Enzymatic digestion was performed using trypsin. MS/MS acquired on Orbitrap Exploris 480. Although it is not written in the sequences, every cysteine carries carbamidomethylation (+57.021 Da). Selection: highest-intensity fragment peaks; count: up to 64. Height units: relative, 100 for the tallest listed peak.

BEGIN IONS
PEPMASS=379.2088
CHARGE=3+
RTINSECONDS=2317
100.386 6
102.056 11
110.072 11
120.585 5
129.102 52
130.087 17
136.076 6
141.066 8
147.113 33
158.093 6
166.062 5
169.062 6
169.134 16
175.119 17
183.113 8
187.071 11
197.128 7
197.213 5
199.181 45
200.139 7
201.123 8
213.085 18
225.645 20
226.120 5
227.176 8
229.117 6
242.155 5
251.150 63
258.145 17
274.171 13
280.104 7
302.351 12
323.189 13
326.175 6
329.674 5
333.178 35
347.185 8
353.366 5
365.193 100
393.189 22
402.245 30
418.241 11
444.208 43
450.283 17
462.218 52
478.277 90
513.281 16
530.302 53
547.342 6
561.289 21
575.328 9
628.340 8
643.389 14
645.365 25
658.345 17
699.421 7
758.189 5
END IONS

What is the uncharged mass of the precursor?
1134.605 Da, which is the difference m/z − 1.00728 multiplied by 3.

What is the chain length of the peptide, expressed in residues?
Length: 10 residues.

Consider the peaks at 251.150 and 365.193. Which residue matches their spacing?
Between the peaks lies a gap of 114.043, matching asparagine (N), for which the residue mass is 114.043.

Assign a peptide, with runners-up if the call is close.
LHNIPVEGEK
P(correct): 0.99

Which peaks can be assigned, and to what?
102.056 immonium E, 110.072 immonium H, 129.102 y1-H2O+, 130.087 y1-NH3+, 147.113 y1+, 169.062 int EG-H2O, 169.134 int PV-CO, 187.071 int EG, 197.128 int PV, 201.123 int VE-CO, 229.117 int VE, 251.150 b2+, 258.145 y2-H2O+, 329.674 y6++, 333.178 y3+, 347.185 b3-H2O+, 365.193 b3+, 444.208 y4-H2O+, 450.283 a4+, 462.218 y4+, 478.277 b4+, 561.289 y5+, 575.328 b5+, 658.345 y6+

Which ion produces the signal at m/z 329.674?
The ion at m/z 329.674 is y6++, corresponding to the last 6 residues (PVEGEK), charge 2+.

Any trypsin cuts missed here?
Missed sites: 0.

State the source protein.
Glutamyl-tRNA(Gln) amidotransferase subunit F, mitochondrial (GTF1, P53260), residues 107 to 116.